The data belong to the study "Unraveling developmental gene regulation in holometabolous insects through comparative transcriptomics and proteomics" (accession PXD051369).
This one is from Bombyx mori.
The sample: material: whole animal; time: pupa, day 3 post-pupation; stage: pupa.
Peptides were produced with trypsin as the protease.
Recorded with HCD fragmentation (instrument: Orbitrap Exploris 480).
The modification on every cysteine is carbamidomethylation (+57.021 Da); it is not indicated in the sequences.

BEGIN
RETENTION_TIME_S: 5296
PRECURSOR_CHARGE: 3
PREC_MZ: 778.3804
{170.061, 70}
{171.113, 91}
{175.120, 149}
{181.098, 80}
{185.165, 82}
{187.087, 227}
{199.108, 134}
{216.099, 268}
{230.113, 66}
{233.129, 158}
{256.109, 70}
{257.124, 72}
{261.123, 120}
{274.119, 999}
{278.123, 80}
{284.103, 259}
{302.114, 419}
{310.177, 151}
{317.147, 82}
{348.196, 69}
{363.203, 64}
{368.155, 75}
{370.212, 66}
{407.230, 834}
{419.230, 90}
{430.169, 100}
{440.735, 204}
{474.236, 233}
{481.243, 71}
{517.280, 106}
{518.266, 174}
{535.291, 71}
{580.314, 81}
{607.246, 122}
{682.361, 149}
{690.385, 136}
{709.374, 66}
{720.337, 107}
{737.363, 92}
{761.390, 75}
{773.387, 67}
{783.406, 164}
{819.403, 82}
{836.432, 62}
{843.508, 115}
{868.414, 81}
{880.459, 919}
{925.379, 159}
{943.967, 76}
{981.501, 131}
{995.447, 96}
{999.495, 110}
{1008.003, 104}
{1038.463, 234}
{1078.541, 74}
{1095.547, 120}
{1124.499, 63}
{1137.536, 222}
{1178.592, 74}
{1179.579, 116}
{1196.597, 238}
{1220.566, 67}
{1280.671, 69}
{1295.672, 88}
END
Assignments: 310.177 y2, 407.230 y3, 535.291 y4, 682.361 y5, 783.406 y6, 880.459 y7, 440.735 y7++, 981.501 y8, 1095.547 y9, 1196.597 y10, 1295.672 y11, 302.114 b2, 430.169 b3, 925.379 b7, 1038.463 b8, 1137.536 b9, 517.280 y4-H2O, 518.266 y4-NH3, 1078.541 y9-NH3, 1178.592 y10-H2O, 1179.579 y10-NH3, 943.967 y16-NH3++, 1008.003 y17-NH3++, 284.103 b2-H2O, 1220.566 b10-H2O, 274.119 a2, 171.113 internal TP-CO, 181.098 internal TP-H2O, 199.108 internal TP, 216.099 internal TN, 230.113 internal QT, 233.129 internal PY-CO, 257.124 internal QQ, 261.123 internal PY, 317.147 internal TNT, 368.155 internal TEH, 474.236 internal PTFQ, 481.243 internal TEHL
Candidate: DWQQTEHLVTNTPTFQPYK
ID confidence: 99%
Mods: none; Elemental formula: C106H153N27O33; Mass error: +3.0 ppm; Cleavages seen: 13 of 18